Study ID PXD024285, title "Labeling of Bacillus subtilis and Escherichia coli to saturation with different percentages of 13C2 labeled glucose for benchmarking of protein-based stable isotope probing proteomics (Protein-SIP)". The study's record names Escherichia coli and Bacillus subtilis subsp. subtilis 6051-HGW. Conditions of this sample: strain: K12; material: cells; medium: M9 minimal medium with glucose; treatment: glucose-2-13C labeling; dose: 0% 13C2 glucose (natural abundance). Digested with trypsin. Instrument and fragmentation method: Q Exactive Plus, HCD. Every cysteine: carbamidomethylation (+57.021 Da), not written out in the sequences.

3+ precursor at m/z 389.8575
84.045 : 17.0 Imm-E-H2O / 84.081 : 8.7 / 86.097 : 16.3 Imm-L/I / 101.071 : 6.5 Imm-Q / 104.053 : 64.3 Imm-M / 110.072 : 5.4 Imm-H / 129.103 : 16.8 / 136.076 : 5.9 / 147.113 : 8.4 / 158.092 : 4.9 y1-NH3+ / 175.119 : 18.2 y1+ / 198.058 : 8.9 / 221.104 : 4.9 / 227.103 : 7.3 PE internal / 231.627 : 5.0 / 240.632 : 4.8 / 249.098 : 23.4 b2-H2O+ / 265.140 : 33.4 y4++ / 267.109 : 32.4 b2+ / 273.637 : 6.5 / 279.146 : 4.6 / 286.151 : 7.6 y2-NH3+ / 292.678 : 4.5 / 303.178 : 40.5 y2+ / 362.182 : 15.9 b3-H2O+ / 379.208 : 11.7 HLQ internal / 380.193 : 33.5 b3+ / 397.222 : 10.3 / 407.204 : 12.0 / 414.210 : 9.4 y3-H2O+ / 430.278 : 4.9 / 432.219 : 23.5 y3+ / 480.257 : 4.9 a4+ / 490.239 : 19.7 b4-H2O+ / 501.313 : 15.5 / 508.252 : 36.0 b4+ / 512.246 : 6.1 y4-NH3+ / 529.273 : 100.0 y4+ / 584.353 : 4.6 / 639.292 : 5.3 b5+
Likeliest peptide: EHLQMPEQR (99%)
Mods: none | Precursor mass error: +0.4 ppm | Explained intensity: 81% | Backbone bonds with an ion: 7 of 8 | Protein: Succinate dehydrogenase iron-sulfur subunit (sdhB, P07014) | Residues: 132-140 | Species: Escherichia coli